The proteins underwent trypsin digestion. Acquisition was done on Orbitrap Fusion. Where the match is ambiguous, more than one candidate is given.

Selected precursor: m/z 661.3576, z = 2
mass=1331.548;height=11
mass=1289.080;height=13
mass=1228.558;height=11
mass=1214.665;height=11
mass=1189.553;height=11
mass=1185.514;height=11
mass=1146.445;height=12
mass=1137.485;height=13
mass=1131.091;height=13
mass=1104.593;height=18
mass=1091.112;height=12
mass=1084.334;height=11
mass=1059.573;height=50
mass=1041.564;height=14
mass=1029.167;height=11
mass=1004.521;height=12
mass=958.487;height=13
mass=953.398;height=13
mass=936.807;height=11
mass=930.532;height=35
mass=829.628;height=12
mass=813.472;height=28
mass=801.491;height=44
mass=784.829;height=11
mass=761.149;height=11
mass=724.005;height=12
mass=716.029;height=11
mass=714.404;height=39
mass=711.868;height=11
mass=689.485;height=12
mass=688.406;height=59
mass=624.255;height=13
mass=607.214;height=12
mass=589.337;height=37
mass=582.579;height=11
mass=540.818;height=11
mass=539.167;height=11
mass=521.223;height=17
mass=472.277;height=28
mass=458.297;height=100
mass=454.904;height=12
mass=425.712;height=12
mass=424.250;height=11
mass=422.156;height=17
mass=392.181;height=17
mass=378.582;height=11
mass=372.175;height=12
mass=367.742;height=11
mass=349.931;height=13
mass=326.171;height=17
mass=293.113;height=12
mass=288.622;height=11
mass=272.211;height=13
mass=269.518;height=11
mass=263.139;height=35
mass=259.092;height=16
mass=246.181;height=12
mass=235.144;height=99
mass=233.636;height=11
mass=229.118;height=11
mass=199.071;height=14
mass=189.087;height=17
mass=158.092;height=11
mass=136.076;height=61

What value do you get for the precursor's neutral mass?
(m/z − 1.00728) × 2 = 1320.701 Da.

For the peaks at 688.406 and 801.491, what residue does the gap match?
Gap 113.085: leucine or isoleucine (L/I), residue mass 113.084.

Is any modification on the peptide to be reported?
None.

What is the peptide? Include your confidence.
VYEEIVMPLTK
How sure: 0.99

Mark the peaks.
136.076 = imm Y, 235.144 = a2, 259.092 = internal-EE, 263.139 = b2, 293.113 = internal-YE, 372.175 = internal-EEI, 392.181 = b3, 422.156 = internal-YEE, 458.297 = y4, 521.223 = b4, 589.337 = y5, 688.406 = y6, 801.491 = y7, 930.532 = y8, 1041.564 = y9-H2O, 1059.573 = y9